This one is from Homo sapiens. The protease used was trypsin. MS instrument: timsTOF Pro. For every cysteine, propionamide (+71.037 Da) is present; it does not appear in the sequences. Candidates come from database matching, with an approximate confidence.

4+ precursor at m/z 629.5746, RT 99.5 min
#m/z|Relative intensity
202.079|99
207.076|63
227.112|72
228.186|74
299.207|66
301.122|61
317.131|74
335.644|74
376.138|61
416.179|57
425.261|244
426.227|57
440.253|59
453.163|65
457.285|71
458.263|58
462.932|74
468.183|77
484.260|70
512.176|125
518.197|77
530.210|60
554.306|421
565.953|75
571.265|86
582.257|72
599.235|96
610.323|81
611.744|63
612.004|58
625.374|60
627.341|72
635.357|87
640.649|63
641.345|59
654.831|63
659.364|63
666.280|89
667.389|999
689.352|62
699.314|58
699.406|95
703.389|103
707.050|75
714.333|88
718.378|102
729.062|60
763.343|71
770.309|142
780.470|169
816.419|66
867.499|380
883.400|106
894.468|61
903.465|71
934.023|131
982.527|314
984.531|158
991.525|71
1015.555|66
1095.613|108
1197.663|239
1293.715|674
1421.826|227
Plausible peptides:
  M[Oxidation]SPDAMNALFKPTIDSIIEHLR - toss-up, 60%
  MSPDAM[Oxidation]NALFKPTIDSIIEHLR - long shot, 35%
Too few site-determining ions to place the modification firmly.
Taxon: Homo sapiens
Measured neutral mass: 2514.269 Da
Peak assignments, assuming the first: 425.26 is y3, 554.31 is y4, 667.39 is y5, 780.47 is y6, 867.50 is y7, 982.53 is y8, 1095.61 is y9, 1293.72 is y11, 1421.83 is y12, 934.02 is y16(2+), 518.20 is b5, 770.31 is b8-64, 883.40 is b9-64, 207.08 is a2